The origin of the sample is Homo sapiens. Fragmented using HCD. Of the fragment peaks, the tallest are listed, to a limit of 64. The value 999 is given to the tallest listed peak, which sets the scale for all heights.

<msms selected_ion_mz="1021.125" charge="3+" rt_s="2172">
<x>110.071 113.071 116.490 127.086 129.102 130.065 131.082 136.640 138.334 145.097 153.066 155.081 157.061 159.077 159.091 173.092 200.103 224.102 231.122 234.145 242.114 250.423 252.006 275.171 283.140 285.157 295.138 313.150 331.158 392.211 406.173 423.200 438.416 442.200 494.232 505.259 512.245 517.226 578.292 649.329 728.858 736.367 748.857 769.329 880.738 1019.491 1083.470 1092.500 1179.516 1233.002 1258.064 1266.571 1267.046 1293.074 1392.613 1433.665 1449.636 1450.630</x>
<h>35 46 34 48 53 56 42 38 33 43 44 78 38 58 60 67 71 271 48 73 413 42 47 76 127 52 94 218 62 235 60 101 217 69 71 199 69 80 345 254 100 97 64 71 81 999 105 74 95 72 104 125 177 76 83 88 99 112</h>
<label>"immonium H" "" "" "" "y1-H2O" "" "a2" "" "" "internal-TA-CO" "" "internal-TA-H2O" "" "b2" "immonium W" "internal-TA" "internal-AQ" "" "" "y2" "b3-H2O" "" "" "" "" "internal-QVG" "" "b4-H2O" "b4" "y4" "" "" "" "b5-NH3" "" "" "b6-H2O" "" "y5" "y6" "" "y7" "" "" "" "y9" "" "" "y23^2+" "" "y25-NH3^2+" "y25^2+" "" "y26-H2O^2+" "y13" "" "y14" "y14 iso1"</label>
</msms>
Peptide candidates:
1. ASTAQASSSAASNNHQVGSGNDPWSAWSASK, 0.90
PTMs: none | Formula: C126H189N41O49 | Calculated mass: 3060.3558 Da | Intensity explained: 61% | Bond coverage: 12 of 30 | Protein: Sorting nexin-9 (SNX9, Q9Y5X1) | Protein's organism: Homo sapiens | Measured neutral mass: 3060.353 Da | Residues the ladder does not order: A1-S2, T3-A4, Q5-A6, S9-V17, S19-D22, P23-W24, S28-A29, S30-K31